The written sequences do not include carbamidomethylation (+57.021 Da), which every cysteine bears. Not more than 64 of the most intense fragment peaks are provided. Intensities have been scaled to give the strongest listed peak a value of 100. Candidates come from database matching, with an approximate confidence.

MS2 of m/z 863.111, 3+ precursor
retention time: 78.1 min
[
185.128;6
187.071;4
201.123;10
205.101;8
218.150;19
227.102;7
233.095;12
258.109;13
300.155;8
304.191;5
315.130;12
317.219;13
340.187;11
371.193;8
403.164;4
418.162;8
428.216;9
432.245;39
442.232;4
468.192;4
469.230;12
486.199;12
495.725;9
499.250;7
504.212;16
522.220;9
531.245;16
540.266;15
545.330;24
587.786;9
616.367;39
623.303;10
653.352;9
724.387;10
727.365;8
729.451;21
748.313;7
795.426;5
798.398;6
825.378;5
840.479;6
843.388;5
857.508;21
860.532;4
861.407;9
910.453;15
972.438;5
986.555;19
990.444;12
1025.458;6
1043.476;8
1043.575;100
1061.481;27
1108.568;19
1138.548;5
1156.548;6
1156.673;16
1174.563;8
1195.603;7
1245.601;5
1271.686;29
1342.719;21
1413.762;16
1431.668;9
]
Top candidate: MTSTTPEIEALAADIGEQIAIDVAK
Conf.: 0.99
Formula: C111H187N27O41S; Calculated monoisotopic mass: 2586.3098 Da; Intensity explained: 78%; Backbone bonds with an ion: 19 of 24; Protein's organism: Synechocystis sp.; Order not fixed by the main ion series: M1-T2, S3-T5, P6-E7, A24-K25
Fragment ions: 185.128 is AL internal, 187.071 is AD internal, 201.123 is y2-NH3, 205.101 is a2, 218.150 is y2, 227.102 is PE internal, 233.095 is b2, 258.109 is EQ internal, 300.155 is TTP internal, 315.130 is GEQ internal, 317.219 is y3, 340.187 is PEI internal, 371.193 is EQI internal, 403.164 is b4-H2O, 428.216 is IGEQ internal, 432.245 is y4, 442.232 is EQIA internal, 469.230 is PEIE internal, 504.212 is b5-H2O, 522.220 is b5, 540.266 is PEIEA internal, 545.330 is y5, 616.367 is y6, 653.352 is PEIEAL internal, 729.451 is y7, 748.313 is b7, 840.479 is y8-NH3, 843.388 is b8-H2O, 857.508 is y8, 861.407 is b8, 972.438 is b9-H2O, 986.555 is y9, 990.444 is b9, 1043.476 is b10-H2O, 1043.575 is y10, 1061.481 is b10, 1156.548 is b11-H2O, 1174.563 is b11, 1245.601 is b12, 1271.686 is y12, 1342.719 is y13, 1413.762 is y14, 1431.668 is b14

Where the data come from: Organism of origin: Synechocystis sp. PCC 6803 substr. GT-I. Conditions of this sample: strain: PCC 6803 substrain GT-I; material: cells; medium: BG-11; setting: turbidostat photobioreactor, artificial day-night light regime, 7% CO2. The protease here was trypsin. The instrument in this experiment was Q Exactive HF; ions were fragmented by HCD.